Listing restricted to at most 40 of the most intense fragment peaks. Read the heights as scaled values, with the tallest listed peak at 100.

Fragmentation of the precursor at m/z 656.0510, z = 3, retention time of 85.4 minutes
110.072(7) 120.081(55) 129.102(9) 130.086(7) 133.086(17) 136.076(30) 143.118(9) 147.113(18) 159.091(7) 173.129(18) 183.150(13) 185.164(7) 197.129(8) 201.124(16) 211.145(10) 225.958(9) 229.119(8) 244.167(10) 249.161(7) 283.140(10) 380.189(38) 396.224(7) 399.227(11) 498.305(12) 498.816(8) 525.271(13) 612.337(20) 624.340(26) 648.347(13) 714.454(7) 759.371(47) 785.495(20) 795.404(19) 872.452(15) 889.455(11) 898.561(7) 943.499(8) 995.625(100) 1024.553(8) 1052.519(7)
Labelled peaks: 714.454 y6+ | 785.495 y7+ +A | 898.561 y8+ +L | 995.625 y9+ +P | 399.227 b3+ +(+57.02)-IEV | 612.337 b5+ +VN | 759.371 b6+ +M(+15.99) | 872.452 b7+ +L | 498.305 y4-H2O+ | 143.118 a1+
Likeliest peptide: (+57.02)-IEVVNM(+15.99)LVPLAVVEIVR
Chance of being right: 70%
Other candidates: something unlisted [30%]

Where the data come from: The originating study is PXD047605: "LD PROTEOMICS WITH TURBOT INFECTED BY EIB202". organism=Scophthalmus maximus. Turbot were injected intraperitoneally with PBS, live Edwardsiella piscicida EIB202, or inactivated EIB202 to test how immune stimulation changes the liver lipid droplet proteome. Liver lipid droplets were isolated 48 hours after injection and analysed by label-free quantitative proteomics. Experimental condition: material: liver lipid droplets; time: 48 hours post-injection; treatment: PBS injection (control). Protease for the digest: trypsin. How were the spectra acquired? On Q Exactive HF, using HCD.